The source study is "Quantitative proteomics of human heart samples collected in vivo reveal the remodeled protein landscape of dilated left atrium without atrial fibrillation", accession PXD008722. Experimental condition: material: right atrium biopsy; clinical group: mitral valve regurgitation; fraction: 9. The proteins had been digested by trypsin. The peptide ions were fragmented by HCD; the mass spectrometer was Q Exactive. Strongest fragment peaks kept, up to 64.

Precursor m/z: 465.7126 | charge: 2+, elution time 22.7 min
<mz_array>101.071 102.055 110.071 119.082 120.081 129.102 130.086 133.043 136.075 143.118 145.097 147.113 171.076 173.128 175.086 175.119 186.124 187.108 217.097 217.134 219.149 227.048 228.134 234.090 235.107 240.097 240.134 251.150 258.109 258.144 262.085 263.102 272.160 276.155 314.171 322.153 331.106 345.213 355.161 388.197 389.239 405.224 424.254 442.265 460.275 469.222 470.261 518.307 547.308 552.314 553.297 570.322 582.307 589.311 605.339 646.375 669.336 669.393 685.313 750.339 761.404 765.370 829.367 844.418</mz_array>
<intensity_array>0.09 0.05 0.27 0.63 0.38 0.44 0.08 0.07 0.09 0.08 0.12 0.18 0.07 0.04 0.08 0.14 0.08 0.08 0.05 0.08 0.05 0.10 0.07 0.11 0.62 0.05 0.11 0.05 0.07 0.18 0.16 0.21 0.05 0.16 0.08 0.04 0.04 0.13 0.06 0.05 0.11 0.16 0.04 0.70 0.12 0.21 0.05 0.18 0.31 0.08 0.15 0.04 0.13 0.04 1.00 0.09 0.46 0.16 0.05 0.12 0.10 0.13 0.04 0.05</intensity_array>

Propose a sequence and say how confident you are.
1) TC(cam)SLFM(ox)R - very strong

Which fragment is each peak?
mz,ion
120.081,F immonium
133.043,C(cam) immonium
175.119,y1
234.090,a2
262.085,b2
322.153,y2
331.106,b3-H2O
405.224,y3-CH4SO
469.222,y3
518.307,y4-CH4SO
582.307,y4
605.339,y5-CH4SO
669.336,y5
765.370,y6-CH4SO
829.367,y6
Looks chimeric with: GKFNTSDVSAIEK (3+), giving y1 147.113, b2 186.124, y2 276.155, y3 389.239, y4 460.275, y5 547.308, y6 646.375, b7 750.339, y7 761.404